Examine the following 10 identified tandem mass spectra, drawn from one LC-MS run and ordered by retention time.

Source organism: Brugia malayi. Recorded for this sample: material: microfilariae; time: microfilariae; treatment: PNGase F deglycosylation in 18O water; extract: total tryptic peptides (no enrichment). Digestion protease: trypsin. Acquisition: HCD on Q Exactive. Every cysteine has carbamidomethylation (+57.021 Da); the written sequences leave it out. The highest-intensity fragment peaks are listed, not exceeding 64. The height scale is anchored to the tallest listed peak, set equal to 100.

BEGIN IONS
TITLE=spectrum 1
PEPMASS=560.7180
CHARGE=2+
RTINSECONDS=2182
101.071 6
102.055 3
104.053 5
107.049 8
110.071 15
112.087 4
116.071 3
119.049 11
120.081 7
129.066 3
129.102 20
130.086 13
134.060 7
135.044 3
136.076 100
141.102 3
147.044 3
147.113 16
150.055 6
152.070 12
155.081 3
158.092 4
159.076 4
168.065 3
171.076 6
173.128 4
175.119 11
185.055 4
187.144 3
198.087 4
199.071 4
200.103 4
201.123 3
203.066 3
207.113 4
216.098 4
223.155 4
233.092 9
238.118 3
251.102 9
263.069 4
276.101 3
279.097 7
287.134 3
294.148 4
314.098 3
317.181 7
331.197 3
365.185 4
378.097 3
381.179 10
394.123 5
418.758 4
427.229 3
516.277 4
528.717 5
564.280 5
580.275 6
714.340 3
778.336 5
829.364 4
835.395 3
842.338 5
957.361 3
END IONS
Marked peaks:
mz,ion
147.113,y1 +K
294.148,y2 +M[Oxidation]
381.179,y3 +S
580.275,y5 +AQ
842.338,y7 +DM[Oxidation]
957.361,y8 +D
279.097,b2 +YD
394.123,b3 +D
129.102,y1-H2O
130.086,y1-NH3
317.181,y3-CH4SO
516.277,y5-CH4SO
778.336,y7-CH4SO
251.102,a2
528.717,precursor-CH4SO++
198.087,int. QS-H2O
200.103,int. AQ
216.098,int. QS
263.069,int. DM[Oxidation]
287.134,int. AQS
378.097,int. DDM[Oxidation]
101.071,imm. Q
104.053,imm. M
136.076,imm. Y
Hits:
- YDDM[Oxidation]AQSM[Oxidation]K (confident)
Formula: C44H69N11O19S2 | Theoretical neutral mass: 1119.4213 Da | Explained intensity: 56% | Neutral mass: 1119.421 Da

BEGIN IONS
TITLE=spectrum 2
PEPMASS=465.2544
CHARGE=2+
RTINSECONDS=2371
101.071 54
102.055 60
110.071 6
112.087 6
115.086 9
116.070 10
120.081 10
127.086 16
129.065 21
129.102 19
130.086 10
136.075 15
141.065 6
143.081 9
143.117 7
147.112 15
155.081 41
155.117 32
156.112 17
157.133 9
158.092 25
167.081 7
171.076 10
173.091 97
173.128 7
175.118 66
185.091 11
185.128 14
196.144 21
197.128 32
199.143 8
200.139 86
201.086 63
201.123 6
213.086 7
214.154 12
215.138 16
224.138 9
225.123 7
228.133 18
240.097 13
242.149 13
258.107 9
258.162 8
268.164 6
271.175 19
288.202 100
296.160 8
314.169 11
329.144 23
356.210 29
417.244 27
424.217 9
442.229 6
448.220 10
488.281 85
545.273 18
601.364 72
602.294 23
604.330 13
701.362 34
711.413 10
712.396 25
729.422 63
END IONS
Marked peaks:
mz,ion
175.118,y1 +R
288.202,y2 +I
417.244,y3 +E
488.281,y4 +A
601.364,y5 +L
729.422,y6 +Q
201.086,b2 +AE
329.144,b3 +Q
442.229,b4 +L
158.092,y1-NH3
271.175,y2-NH3
711.413,y6-H2O
712.396,y6-NH3
356.210,y6-H2O++
424.217,b4-H2O
173.091,a2
157.133,int. LA-CO
185.128,int. LA
214.154,int. QL-CO
240.097,int. EQ-H2O
242.149,int. QL
258.107,int. EQ
296.160,int. LAE-H2O
314.169,int. LAE
101.071,imm. Q
102.055,imm. E
112.087,imm. R-NH3
Hits:
- AEQLAEIR (confident)
Formula: C39H68N12O14 | Theoretical neutral mass: 928.4978 Da | Explained intensity: 61% | Neutral mass: 928.494 Da

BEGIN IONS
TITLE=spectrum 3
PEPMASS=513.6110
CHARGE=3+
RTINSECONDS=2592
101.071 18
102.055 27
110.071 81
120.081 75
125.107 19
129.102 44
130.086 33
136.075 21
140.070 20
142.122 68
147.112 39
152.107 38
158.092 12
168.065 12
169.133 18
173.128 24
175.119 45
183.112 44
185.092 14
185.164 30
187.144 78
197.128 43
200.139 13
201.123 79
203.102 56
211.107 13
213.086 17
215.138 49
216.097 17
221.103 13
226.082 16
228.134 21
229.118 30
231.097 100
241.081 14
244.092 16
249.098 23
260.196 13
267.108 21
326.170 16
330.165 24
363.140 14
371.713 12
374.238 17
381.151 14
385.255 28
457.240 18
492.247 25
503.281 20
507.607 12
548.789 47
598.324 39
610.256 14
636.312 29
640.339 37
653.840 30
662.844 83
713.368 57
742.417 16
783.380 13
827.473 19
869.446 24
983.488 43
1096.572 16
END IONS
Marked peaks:
mz,ion
147.112,y1 +K
260.196,y2 +I
374.238,y3 +N
503.281,y4 +E
640.339,y5 +H
869.446,y7 +TQ
983.488,y8 +N
492.247,y8++
1096.572,y9 +I
548.789,y9++
598.324,y10++ +V
662.844,y11++ +E
713.368,y12++ +T
215.138,b2 +LT
129.102,y1-H2O
130.086,y1-NH3
653.840,y11-H2O++
197.128,b2-H2O
326.170,b3-H2O
187.144,a2
507.607,precursor-H2O+++
200.139,int. IN-CO
201.123,int. EV-CO
203.102,int. TE-CO
211.107,int. EV-H2O
213.086,int. TE-H2O
216.097,int. NT
226.082,int. EN-H2O
228.134,int. IN
229.118,int. EV
231.097,int. TE
244.092,int. EN
249.098,int. HE-H2O
267.108,int. HE
330.165,int. TEV
363.140,int. HEN-H2O
381.151,int. HEN
457.240,int. INTQ
101.071,imm. Q
102.055,imm. E
110.071,imm. H
Hits:
- LTEVINTQHENIK (confident)
Formula: C66H111N19O23 | Theoretical neutral mass: 1537.8100 Da | Explained intensity: 70% | Neutral mass: 1537.811 Da

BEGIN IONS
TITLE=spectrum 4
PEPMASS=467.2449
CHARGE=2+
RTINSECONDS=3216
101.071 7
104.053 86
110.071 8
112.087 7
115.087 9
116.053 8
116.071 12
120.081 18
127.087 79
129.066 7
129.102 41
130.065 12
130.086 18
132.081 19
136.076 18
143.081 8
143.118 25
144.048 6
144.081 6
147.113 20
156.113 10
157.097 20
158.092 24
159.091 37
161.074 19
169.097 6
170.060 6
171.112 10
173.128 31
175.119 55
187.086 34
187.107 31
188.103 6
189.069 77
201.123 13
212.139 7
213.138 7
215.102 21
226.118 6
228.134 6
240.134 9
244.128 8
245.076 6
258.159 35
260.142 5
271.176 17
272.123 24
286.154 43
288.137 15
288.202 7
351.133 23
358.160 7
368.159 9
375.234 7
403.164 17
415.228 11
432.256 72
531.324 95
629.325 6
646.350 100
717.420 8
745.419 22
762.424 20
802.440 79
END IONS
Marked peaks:
mz,ion
175.119,y1 +R
288.202,y2 +L
375.234,y3 +S
432.256,y4 +G
531.324,y5 +V
646.350,y6 +D
745.419,y7 +V
802.440,y8 +G
189.069,b2 +MG
288.137,b3 +V
403.164,b4 +D
158.092,y1-NH3
271.176,y2-NH3
415.228,y4-NH3
629.325,y6-NH3
161.074,a2
260.142,a3
129.102,int. GV-CO
157.097,int. GV
173.128,int. SL-CO
187.107,int. VD-CO
201.123,int. SL
215.102,int. VD
226.118,int. VGS-H2O
244.128,int. VGS
272.123,int. GVD
104.053,imm. M
112.087,imm. R-NH3
Hits:
- MGVDVGSLR (confident)
Formula: C38H68N12O13S | Theoretical neutral mass: 932.4750 Da | Explained intensity: 62% | Neutral mass: 932.475 Da

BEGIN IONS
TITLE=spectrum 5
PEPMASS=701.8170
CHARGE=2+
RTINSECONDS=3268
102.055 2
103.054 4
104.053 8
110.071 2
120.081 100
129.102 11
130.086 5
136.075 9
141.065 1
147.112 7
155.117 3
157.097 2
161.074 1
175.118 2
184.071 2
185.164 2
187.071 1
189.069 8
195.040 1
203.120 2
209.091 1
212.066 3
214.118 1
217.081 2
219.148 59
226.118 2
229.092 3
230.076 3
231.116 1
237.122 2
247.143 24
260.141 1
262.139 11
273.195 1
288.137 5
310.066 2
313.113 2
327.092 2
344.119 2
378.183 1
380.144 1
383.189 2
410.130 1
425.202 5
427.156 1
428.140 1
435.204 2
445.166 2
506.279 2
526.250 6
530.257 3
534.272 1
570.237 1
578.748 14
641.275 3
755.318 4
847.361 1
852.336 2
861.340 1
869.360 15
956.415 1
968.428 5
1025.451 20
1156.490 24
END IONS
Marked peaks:
mz,ion
147.112,y1 +K
262.139,y2 +D
425.202,y3 +Y
526.250,y4 +T
641.275,y5 +D
755.318,y6 +N
869.360,y7 +N
968.428,y8 +V
1025.451,y9 +G
1156.490,y10 +M
578.748,y10++
247.143,b2 +FV
378.183,b3 +M
435.204,b4 +G
534.272,b5 +V
129.102,y1-H2O
130.086,y1-NH3
852.336,y7-NH3
570.237,y10-NH3++
219.148,a2
506.279,a5
157.097,int. GV
161.074,int. MG-CO
189.069,int. MG
203.120,int. VM-CO
214.118,int. VN
217.081,int. DT
229.092,int. NN
230.076,int. ND
231.116,int. VM
288.137,int. VMG
344.119,int. NND
380.144,int. DTY
445.166,int. NNDT
104.053,imm. M
120.081,imm. F
136.075,imm. Y
Hits:
- FVMGVNNDTYDK (confident)
Formula: C61H91N15O21S | Theoretical neutral mass: 1401.6235 Da | Explained intensity: 88% | Neutral mass: 1401.619 Da

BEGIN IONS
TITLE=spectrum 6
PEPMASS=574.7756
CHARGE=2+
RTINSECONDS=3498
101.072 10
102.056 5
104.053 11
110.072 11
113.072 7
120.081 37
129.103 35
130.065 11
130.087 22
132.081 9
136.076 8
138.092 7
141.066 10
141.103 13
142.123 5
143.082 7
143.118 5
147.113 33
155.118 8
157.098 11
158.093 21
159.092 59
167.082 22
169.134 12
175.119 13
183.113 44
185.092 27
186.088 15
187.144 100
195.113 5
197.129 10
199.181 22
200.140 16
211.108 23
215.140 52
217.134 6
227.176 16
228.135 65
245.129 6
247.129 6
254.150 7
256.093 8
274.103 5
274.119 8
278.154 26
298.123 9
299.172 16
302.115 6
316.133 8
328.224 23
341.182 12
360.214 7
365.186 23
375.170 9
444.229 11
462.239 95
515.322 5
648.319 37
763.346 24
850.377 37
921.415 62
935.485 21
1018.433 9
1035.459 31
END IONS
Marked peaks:
mz,ion
147.113,y1 +K
278.154,y2 +M
365.186,y3 +S
462.239,y4 +P
648.319,y5 +W
763.346,y6 +D
850.377,y7 +S
921.415,y8 +A
1035.459,y9 +N
228.135,b2 +IN
299.172,b3 +A
129.103,y1-H2O
130.087,y1-NH3
444.229,y4-H2O
1018.433,y9-NH3
211.108,b2-NH3
200.140,a2
157.098,int. PS-CO
158.093,int. NA-CO
167.082,int. PS-H2O
185.092,int. PS
186.088,int. NA
256.093,int. ASD-H2O
274.103,int. ASD
274.119,int. DW-CO
298.123,int. PSM-H2O
302.115,int. DW
316.133,int. PSM
104.053,imm. M
159.092,imm. W
Hits:
- INASDWPSMK (confident)
Formula: C50H77N13O16S | Theoretical neutral mass: 1147.5332 Da | Explained intensity: 60% | Neutral mass: 1147.537 Da

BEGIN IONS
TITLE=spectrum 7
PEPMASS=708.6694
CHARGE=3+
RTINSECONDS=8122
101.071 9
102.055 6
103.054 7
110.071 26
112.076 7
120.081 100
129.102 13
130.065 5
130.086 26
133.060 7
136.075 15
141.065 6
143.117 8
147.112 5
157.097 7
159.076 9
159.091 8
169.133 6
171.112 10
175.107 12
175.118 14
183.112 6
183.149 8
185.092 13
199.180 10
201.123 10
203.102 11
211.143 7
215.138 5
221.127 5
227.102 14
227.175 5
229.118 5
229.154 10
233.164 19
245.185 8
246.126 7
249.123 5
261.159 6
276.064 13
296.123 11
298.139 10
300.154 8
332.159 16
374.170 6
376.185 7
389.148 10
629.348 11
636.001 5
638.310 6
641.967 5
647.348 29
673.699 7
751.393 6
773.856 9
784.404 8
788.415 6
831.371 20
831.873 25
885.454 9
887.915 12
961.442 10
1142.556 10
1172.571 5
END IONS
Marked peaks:
mz,ion
175.118,y1 +R
647.348,y5
784.404,y6 +H
885.454,y7 +T
1142.556,y9 +EQ
773.856,y12++ +CLM
831.371,y13++ +D
887.915,y14++ +I
961.442,y15++ +F
203.102,b2 +TT
185.092,b2-H2O
332.159,b3-H2O
175.107,a2
201.123,int. ID-CO
221.127,int. TF-CO
227.102,int. PE
229.118,int. ID
233.164,int. FI-CO
249.123,int. TF
261.159,int. FI
276.064,int. DC
374.170,int. LME
376.185,int. FID
389.148,int. IDC
101.071,imm. Q
102.055,imm. E
110.071,imm. H
120.081,imm. F
831.873,y13++ isotope
Hits:
- TTFIDCLMEQTHPEFVR (confident)
Formula: C93H142N24O29S2 | Theoretical neutral mass: 2122.9816 Da | Explained intensity: 61% | Neutral mass: 2122.986 Da

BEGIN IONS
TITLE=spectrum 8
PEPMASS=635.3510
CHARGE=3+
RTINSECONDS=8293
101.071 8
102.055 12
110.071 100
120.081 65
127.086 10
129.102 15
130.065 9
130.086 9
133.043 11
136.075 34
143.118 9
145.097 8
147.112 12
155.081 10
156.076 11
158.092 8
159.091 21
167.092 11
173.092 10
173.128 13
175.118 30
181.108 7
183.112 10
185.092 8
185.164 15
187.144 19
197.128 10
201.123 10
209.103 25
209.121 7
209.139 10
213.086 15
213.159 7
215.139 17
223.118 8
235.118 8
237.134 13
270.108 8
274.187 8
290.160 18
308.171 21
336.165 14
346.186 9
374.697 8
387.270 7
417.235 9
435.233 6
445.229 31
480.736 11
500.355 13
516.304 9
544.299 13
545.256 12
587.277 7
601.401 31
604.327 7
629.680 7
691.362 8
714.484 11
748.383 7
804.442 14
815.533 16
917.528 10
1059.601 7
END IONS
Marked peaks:
mz,ion
175.118,y1 +R
274.187,y2 +V
387.270,y3 +I
500.355,y4 +L
601.401,y5 +T
714.484,y6 +L
815.533,y7 +T
1059.601,y9 +DE
209.103,b2 +HA
308.171,b3 +V
445.229,b4 +H
223.118,b4++
544.299,b5 +V
691.362,b6 +F
346.186,b6++
748.383,b7 +G
374.697,b7++
480.736,b9++ +PD
545.256,b10++ +E
158.092,y1-NH3
290.160,b3-H2O
181.108,a2
417.235,a4
516.304,a5
629.680,precursor-NH3+++
127.086,int. GP-CO
155.081,int. GP
185.092,int. PD-CO
185.164,int. IV-CO
187.144,int. TL-CO
197.128,int. TL-H2O
209.139,int. VH-CO
213.086,int. PD
213.159,int. IV
215.139,int. TL
237.134,int. VH
270.108,int. GPD
102.055,imm. E
110.071,imm. H
120.081,imm. F
Hits:
- HAVHVFGPDETLTLIVR (confident)
Formula: C87H138N24O24 | Theoretical neutral mass: 1903.0316 Da | Explained intensity: 70% | Neutral mass: 1903.031 Da

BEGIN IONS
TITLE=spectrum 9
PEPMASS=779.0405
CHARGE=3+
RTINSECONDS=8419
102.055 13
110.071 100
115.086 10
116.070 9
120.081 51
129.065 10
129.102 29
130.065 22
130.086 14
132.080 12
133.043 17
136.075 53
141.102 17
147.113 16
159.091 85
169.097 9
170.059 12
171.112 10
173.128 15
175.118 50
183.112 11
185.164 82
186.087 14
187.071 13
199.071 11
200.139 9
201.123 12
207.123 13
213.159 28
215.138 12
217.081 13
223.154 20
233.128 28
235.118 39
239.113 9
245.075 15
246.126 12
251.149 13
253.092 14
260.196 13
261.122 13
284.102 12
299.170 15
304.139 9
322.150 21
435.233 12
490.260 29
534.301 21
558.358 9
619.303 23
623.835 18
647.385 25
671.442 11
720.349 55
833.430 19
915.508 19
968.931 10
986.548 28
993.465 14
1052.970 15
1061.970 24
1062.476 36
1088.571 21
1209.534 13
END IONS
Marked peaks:
mz,ion
175.118,y1 +R
490.260,y4 +SID
619.303,y5 +E
720.349,y6 +T
833.430,y7 +L
993.465,y8 +C
1209.534,y10 +SE
968.931,y16++
1061.970,y17++ +W
213.159,b2 +VL
1052.970,y17-H2O++
185.164,a2
173.128,int. LS-CO
183.112,int. LS-H2O
199.071,int. SE-H2O
201.123,int. LS
215.138,int. TL
217.081,int. SE
239.113,int. HT
253.092,int. DH
102.055,imm. E
110.071,imm. H
120.081,imm. F
133.043,imm. C(cam)
159.091,imm. W
1062.476,y17++ isotope
Hits:
- VLWNFDHTLSECLTESIDR (confident)
Formula: C102H155N27O34S | Theoretical neutral mass: 2334.0950 Da | Explained intensity: 54% | Neutral mass: 2334.100 Da
Looks chimeric with: VISPHIPTENPYADEIANLLK, 3+, precursor 778.75. Ions: y1 147.113, y2 260.196, b5 534.301, y5 558.358, b6 647.385, y6 671.442, y8 915.508, y9 986.548, b10 1088.571

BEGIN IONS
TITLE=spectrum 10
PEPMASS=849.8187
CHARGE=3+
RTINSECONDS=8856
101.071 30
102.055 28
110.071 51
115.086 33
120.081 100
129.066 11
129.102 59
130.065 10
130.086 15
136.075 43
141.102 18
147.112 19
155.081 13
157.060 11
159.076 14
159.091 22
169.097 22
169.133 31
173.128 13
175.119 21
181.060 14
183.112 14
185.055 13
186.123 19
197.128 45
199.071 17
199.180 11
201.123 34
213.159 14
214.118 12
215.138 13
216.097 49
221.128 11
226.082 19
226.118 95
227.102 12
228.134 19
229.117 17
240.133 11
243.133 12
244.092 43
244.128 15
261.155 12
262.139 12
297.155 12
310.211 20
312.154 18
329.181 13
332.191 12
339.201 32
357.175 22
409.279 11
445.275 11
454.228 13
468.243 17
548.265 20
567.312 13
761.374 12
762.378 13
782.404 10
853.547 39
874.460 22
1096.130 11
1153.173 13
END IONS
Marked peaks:
mz,ion
147.112,y1 +K
261.155,y2 +N
332.191,y3 +A
445.275,y4 +L
853.547,y8
1096.130,y20++
244.092,b2 +NE
357.175,b3 +L
129.102,y1-H2O
130.086,y1-NH3
244.128,y2-NH3
226.082,b2-H2O
782.404,b14-H2O++
216.097,a2
329.181,a3
310.211,int. IPV
339.201,int. PQL
409.279,int. PVLV
454.228,int. PQLD
101.071,imm. Q
102.055,imm. E
Hits:
- NELSQLLDKPQLDSIPVLVLANK (fairly confident)
Formula: C114H195N29O36 | Theoretical neutral mass: 2546.4320 Da | Explained intensity: 34% | Neutral mass: 2546.434 Da